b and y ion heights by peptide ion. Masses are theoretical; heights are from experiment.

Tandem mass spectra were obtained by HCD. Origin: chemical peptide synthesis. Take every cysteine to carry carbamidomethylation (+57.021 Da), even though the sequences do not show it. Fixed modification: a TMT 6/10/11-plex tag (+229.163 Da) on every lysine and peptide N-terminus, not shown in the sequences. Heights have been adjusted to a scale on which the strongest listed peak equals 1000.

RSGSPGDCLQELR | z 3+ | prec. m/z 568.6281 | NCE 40
175.119 1000 y1
193.639 50 b1^2+
237.155 30 b2^2+
265.666 30 b3^2+
288.203 470 y2
309.182 60 b4^2+
357.708 20 b5^2+
386.219 70 b6^2+
386.271 30 b1
417.246 130 y3
443.733 760 b7^2+
523.748 320 b8^2+
544.264 40 y9^2+
545.304 270 y4
580.290 120 b9^2+
617.357 70 b4
644.319 140 b10^2+
658.388 240 y5
708.841 70 b11^2+
714.410 20 b5
765.383 70 b12^2+
771.431 40 b6
818.419 290 y6
886.458 160 b7
933.446 90 y7
990.467 170 y8
1046.489 30 b8
1087.520 100 y9
1159.573 20 b9
1231.574 20 y11
1318.606 20 y12

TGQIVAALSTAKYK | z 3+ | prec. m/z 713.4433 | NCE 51
331.218 230 b1
376.276 270 y1
388.239 290 b2
516.298 1000 b3
539.339 180 y2
629.382 420 b4
728.450 220 b5
799.488 160 b6
800.495 60 b12^2+
870.525 80 b7
896.597 20 y3
967.634 10 y4
983.609 30 b8
1068.682 10 y5
1155.714 10 y6

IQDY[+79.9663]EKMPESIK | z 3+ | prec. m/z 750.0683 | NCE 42
343.254 640 b1
376.276 1000 y1
401.747 30 y5^2+
471.313 260 b2
576.392 430 y3
586.340 620 b3
645.896 120 y7^2+
658.339 170 b6^2+
705.434 100 y4
723.859 70 b7^2+
802.487 760 y5
829.369 50 b4
831.933 80 y9^2+
836.907 40 b9^2+
889.446 10 y10^2+
933.528 140 y6
958.412 80 b5

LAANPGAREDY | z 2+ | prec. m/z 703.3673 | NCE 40
182.081 130 y1
297.108 50 y2
343.254 650 b1
414.291 580 b2
426.151 10 y3
485.328 500 b3
490.796 160 b8^2+
555.317 60 b9^2+
582.252 40 y4
599.371 1000 b4
612.830 280 b10^2+
653.289 30 y5
696.424 30 b5
710.310 30 y6
753.446 130 b6
807.363 220 y7
824.483 80 b7
921.406 60 y8
992.443 80 y9
1063.480 160 y10

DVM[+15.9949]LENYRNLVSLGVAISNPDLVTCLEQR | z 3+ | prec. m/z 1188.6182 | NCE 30
175.119 22 y1
303.178 43 y2
345.197 43 b1
796.919 22 b11^2+
806.383 43 y6
905.451 22 y7
925.488 22 b14^2+
975.022 43 b15^2+
1010.540 65 b16^2+
1018.535 87 y8
1067.082 22 b17^2+
1110.598 22 b18^2+
1167.620 1000 b19^2+
1230.615 109 y10
1344.658 43 y11
1431.690 65 y12

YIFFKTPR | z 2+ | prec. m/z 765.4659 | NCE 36
175.119 250 y1
272.172 260 y2
373.219 100 y3
393.234 1000 b1
506.318 510 b2
569.353 50 y7^2+
579.360 170 b5^2+
629.884 300 b6^2+
653.386 330 b3
730.477 120 y4
800.454 160 b4
877.546 230 y5
1024.614 590 y6
1137.698 600 y7
1157.712 120 b5
1258.760 90 b6
1355.813 350 b7

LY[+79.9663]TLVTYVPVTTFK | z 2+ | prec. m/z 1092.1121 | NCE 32
343.254 170 b1
376.276 230 y1
523.344 160 y2
586.284 130 b2
624.392 140 y3
687.332 120 b3
725.440 190 y4
800.416 250 b4
824.508 20 y5
899.484 390 b5
921.561 1000 y6
1000.532 80 b6
1020.629 170 y7
1163.595 70 b7
1183.692 120 y8
1262.663 350 b8
1284.740 190 y9
1383.808 80 y10
1458.785 20 b10
1496.893 20 y11
1597.940 20 y12
1840.970 20 y13

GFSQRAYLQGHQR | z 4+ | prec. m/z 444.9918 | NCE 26
175.119 100 y1
220.622 280 y3^2+
249.133 210 y4^2+
287.192 20 b1
303.178 370 y2
313.162 40 y5^2+
369.704 40 y6^2+
376.872 10 y9^3+
403.230 100 b5^2+
434.260 90 b2
438.748 350 b6^2+
440.236 340 y3
451.236 30 y7^2+
486.754 60 y8^2+
492.263 100 b11^3+
497.258 830 y4
520.280 1000 b7^2+
521.292 190 b3
534.949 50 b12^3+
564.805 10 y9^2+
576.822 980 b8^2+
625.316 150 y5
628.834 10 y10^2+
640.851 230 b9^2+
649.351 20 b4
669.362 300 b10^2+
672.350 20 y11^2+
737.891 20 b11^2+
738.401 20 y6

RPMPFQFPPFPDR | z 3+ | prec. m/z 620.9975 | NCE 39
175.119 730 y1
193.639 30 b1^2+
307.686 70 b3^2+
316.164 140 y5^2+
356.212 160 b4^2+
364.690 430 y6^2+
386.271 100 b1
387.199 180 y3
429.747 220 b5^2+
493.776 1000 b6^2+
534.267 110 y4
567.310 370 b7^2+
615.836 190 b8^2+
631.320 770 y5
664.363 30 b9^2+
728.373 860 y6
737.897 50 b10^2+
843.937 80 b12^2+
858.486 130 b5
875.441 190 y7
986.544 180 b6
1003.500 60 y8
1133.613 120 b7
1247.621 40 y10

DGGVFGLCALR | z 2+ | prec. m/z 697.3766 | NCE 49
175.119 1000 y1
288.203 90 y2
345.197 380 b1
359.240 90 y3
459.240 720 b3
519.271 50 y4
558.308 770 b4
632.355 10 y5
689.376 40 y6
705.377 250 b5
762.398 520 b6
836.445 20 y7
875.482 60 b7
1035.513 10 b8
1049.556 90 y10

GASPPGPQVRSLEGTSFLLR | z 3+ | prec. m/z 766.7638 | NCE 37
120.081 340 imm. F
175.119 1000 y1
287.192 190 b1
288.203 110 y2
358.229 340 b2
397.232 130 y7^2+
401.287 60 y3
445.261 930 b3
461.753 30 y8^2+
542.314 40 b4
548.355 50 y4
588.838 140 b10^2+
632.354 90 b11^2+
635.388 70 y5
688.896 60 b12^2+
689.396 50 y12^2+
696.388 540 b6
736.435 50 y6
753.425 360 y13^2+
781.928 90 b14^2+
793.457 380 y7
801.952 60 y14^2+
830.462 40 y15^2+
832.452 120 b15^2+
875.968 390 b16^2+
878.989 110 y16^2+
921.499 60 b8
922.499 180 y8
927.515 330 y17^2+
949.502 300 b17^2+
971.031 170 y18^2+
1006.044 190 b18^2+
1006.550 230 y19^2+
1020.568 50 b9
1035.583 250 y9
1062.586 210 b19^2+
1122.615 210 y10

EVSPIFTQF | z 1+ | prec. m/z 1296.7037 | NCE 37
294.145 30 y2
359.213 1000 b1
395.193 20 y3
458.281 710 b2
545.313 970 b3
642.366 170 b4
752.398 10 y6
755.450 420 b5
902.518 190 b6
1003.566 60 b7
1131.625 20 b8